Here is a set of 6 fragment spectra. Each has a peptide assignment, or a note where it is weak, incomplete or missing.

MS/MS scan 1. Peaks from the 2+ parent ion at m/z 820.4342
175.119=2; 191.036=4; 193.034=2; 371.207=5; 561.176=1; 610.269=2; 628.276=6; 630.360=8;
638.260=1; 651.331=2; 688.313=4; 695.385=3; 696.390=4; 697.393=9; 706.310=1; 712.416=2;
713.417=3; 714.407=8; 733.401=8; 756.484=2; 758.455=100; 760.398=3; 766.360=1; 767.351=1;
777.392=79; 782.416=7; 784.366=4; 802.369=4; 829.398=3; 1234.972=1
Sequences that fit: no confident match

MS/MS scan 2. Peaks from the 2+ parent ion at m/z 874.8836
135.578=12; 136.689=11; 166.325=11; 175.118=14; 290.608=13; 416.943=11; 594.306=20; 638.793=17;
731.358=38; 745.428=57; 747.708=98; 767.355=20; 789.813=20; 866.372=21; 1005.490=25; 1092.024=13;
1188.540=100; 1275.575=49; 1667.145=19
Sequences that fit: not identified

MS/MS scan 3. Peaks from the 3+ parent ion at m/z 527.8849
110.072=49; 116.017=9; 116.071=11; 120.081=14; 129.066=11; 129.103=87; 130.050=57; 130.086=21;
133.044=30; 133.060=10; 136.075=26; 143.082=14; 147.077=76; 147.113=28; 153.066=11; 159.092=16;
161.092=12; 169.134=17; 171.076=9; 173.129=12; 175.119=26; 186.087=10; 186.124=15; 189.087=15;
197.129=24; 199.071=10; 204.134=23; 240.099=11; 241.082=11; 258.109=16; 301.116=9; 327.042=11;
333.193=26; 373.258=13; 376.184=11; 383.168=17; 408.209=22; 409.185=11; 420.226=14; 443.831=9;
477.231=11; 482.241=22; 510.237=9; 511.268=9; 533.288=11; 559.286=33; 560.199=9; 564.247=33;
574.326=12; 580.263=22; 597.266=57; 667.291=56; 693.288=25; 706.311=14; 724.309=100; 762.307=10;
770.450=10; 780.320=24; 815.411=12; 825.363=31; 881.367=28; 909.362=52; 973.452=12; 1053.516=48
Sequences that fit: no confident match

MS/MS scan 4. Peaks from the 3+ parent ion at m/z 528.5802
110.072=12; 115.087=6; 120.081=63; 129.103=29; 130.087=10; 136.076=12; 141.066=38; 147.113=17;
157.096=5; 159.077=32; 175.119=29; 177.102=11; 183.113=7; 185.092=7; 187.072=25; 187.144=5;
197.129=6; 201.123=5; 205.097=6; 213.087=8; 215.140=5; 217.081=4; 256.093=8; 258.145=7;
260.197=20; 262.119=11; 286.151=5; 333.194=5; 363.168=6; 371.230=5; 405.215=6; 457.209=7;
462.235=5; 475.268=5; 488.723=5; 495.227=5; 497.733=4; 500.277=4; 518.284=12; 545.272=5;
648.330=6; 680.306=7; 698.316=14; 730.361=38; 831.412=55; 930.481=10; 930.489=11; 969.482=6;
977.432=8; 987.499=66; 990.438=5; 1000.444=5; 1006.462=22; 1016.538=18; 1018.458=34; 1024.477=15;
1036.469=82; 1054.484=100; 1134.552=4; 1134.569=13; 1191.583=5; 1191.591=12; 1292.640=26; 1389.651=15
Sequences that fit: unidentified

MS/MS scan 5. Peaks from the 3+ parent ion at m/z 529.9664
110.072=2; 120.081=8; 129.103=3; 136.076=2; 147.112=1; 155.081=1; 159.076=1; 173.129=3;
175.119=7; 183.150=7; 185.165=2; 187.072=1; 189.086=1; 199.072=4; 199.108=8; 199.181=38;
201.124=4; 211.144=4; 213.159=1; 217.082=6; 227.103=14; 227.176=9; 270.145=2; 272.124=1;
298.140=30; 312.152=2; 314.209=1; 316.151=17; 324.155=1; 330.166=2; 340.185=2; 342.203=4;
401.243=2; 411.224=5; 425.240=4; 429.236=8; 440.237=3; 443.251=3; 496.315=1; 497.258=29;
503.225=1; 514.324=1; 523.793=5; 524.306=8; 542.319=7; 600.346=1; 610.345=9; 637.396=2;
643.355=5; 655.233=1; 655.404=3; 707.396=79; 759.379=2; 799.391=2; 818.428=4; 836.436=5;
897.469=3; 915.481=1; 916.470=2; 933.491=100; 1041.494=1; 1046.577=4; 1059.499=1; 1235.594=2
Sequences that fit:
#1 LIDTVIPEPLGGAHR, medium
#2 LIDSIIPEPLGGAHR, very low
More than one peptide fits the precursor and some of the fragments.
Annotated peaks for the leading candidate: 175.119: y1 | 440.237: y4 | 497.258: y5 | 610.345: y6 | 707.396: y7 | 836.436: y8 | 933.491: y9 | 1046.577: y10 | 523.793: y10++ | 227.176: b2 | 342.203: b3 | 443.251: b4 | 542.319: b5 | 655.404: b6 | 818.428: y8-H2O | 915.481: y9-H2O | 916.470: y9-NH3 | 425.240: b4-H2O | 524.306: b5-H2O | 637.396: b6-H2O | 199.181: a2 | 314.209: a3 | 514.324: a5 | 173.129: int(TV-CO) | 183.150: int(IP-CO) | 185.165: int(VI-CO) | 189.086: int(DT-CO) | 199.072: int(DT-H2O) | 199.108: int(PE-CO) | 201.124: int(TV) | 211.144: int(IP) | 213.159: int(VI) | 217.082: int(DT) | 227.103: int(PE) | 298.140: int(DTV-H2O) | 316.151: int(DTV) | 324.155: int(PEP) | 330.166: int(IDT) | 340.185: int(IPE) | 429.236: int(IDTV) | 110.072: immonium H

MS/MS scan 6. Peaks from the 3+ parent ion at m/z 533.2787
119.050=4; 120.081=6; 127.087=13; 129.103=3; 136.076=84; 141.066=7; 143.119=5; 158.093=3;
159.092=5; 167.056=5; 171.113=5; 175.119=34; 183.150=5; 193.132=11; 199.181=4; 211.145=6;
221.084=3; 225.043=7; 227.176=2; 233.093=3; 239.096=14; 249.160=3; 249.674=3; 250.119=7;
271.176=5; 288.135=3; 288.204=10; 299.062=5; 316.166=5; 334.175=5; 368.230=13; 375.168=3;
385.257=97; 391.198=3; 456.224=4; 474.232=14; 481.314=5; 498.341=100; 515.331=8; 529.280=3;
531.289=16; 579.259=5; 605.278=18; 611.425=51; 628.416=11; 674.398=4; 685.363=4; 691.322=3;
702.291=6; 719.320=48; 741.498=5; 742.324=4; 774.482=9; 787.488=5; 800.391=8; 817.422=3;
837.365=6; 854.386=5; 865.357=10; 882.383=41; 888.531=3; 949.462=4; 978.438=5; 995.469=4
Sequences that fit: not identified

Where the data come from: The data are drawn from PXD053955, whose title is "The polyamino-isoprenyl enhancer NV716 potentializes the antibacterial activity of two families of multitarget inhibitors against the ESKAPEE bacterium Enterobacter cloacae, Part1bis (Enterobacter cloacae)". Derived from Enterobacter cloacae. Protein digestion was performed with trypsin. Data were collected on Q Exactive Plus. The peak lists were processed by MaxQuant, which moves fragments of known charge to their 1+ m/z.